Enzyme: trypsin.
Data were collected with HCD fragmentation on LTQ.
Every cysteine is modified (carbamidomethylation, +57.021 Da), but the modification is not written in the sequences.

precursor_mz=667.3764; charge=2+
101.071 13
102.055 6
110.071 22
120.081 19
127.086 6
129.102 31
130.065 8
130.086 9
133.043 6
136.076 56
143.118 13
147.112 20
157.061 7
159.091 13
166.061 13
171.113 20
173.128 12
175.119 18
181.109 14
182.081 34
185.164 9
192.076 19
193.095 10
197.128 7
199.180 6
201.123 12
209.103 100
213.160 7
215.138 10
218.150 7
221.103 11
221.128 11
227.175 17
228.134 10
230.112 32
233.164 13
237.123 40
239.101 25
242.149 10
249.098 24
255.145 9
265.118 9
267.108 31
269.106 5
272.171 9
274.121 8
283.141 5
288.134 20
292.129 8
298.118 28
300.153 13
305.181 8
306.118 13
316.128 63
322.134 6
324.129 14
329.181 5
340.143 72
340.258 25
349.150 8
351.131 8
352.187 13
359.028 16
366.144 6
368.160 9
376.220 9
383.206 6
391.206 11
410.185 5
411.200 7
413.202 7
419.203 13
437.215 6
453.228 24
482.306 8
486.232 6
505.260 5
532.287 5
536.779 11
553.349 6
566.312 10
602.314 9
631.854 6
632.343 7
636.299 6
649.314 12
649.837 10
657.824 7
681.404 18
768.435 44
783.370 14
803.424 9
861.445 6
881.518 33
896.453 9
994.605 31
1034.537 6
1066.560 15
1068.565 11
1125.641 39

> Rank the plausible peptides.
AHMLLSGAAPLPR (confidence 0.99)

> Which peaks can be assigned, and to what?
110.071 immonium H, 175.119 y1, 181.109 a2, 209.103 b2, 255.145 y2-NH3, 272.171 y2, 322.134 b3-H2O, 329.181 int. LSGA, 340.143 b3, 391.206 b8++, 453.228 b4, 482.306 y4, 553.349 y5, 566.312 b5, 631.854 y12++, 681.404 y7, 768.435 y8, 881.518 y9, 994.605 y10, 1125.641 y11